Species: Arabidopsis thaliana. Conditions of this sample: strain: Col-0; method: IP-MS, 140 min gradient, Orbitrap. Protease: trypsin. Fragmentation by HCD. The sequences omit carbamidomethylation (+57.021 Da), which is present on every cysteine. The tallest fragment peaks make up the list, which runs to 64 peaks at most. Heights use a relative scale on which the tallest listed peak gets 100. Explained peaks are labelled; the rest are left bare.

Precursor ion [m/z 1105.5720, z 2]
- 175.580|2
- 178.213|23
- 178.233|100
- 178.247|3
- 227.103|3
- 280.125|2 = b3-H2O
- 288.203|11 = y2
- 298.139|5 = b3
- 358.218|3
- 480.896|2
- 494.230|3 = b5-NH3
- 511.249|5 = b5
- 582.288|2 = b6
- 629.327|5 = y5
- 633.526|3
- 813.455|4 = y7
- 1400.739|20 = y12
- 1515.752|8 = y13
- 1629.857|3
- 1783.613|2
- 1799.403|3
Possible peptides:
1. APEVNAIDPTFLEALPEDLR	0.90
Formula: C99H156N24O33
Calculated monoisotopic mass: 2209.1267 Da
Precursor mass error: +1.3 ppm
Matched intensity: 31%
Bond coverage: 8 of 19
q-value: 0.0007
Residues the ladder does not order: A1-E3, V4-N5, P9-E13, A14-L15, P16-D18, L19-R20